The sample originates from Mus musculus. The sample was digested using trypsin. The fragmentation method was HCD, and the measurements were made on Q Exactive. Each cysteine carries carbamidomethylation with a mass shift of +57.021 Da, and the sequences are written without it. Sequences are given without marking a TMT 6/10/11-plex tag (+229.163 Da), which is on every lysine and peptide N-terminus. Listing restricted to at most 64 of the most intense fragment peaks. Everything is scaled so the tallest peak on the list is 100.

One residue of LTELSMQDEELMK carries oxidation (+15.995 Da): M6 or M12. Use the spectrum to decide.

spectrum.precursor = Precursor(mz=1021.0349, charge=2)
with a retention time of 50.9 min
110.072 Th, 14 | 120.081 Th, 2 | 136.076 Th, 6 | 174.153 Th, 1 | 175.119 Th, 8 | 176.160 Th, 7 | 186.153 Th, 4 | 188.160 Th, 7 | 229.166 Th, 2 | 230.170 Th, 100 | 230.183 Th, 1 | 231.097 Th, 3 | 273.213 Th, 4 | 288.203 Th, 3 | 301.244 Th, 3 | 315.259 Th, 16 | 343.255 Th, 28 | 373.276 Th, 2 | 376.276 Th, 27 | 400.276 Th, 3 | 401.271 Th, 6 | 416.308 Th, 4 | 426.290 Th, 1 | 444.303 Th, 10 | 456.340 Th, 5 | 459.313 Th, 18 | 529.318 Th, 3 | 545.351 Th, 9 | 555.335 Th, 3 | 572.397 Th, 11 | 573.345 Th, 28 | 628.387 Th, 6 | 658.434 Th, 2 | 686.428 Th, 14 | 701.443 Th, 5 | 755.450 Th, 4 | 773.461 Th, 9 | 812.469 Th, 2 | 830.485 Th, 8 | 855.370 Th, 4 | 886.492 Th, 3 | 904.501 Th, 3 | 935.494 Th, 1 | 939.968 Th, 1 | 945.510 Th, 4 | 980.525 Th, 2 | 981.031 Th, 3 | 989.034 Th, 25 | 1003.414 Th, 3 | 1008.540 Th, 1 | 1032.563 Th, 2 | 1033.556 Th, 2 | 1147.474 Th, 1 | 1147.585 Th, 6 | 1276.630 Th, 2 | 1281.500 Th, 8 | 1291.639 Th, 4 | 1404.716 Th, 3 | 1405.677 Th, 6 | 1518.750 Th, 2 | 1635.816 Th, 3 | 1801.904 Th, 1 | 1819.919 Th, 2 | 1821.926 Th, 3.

Take b6 at 904.501, b8 at 1147.585 and b10 at 1405.677: this evidence fits M12 and not M6. The peptide is LTELSMQDEELM[Oxidation]K, with the modification on M12.

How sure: firm
Assignments: whole tag (230.170), a1 (315.259), b1 (343.255), y1 (376.276), a2 (416.308), b2-H2O (426.290), b2 (444.303), y2-CH4SO (459.313), a3 (545.351), b3-H2O (555.335), y3-CH4SO (572.397), b3 (573.345), a4 (658.434), b4 (686.428), y4-CH4SO (701.443), b5-H2O (755.450), b5 (773.461), y5-CH4SO (830.485), b6-H2O (886.492), b6 (904.501), y6-CH4SO (945.510), precursor-CH4SO^2 (989.034), b7 (1032.563), b8 (1147.585), b9 (1276.630), y9-CH4SO (1291.639), y10-CH4SO (1404.716), b10 (1405.677), b11 (1518.750)